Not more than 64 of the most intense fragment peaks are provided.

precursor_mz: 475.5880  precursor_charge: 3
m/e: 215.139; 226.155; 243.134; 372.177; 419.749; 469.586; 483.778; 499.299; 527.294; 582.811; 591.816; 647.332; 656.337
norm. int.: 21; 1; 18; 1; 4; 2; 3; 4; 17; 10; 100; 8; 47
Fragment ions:
m/z 215.139: a2
m/z 226.155: PK internal
m/z 243.134: b2
m/z 372.177: b3
m/z 419.749: y9++
m/z 469.586: prec-H2O+++
m/z 483.778: y10++
m/z 499.299: y5
m/z 527.294: y11++
m/z 582.811: y12-H2O++
m/z 591.816: y12++
m/z 647.332: y13-H2O++
m/z 656.337: y13++
Best hit: LEESQGGPKPGAVR
Confidence: probable, 90%
Mods: none; Chemical formula: C60H101N19O21; Theoretical neutral mass: 1423.7419 Da; Precursor error: +0.2 ppm; Intensity explained: 100%; Bond coverage: 6 of 13; Precursor neutral mass: 1423.742 Da; Order not fixed by the main ion series: G6-K9, P10-R14

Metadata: Experimental condition: run type: standard. Ion dissociation was performed by HCD. Source: synthetic peptides.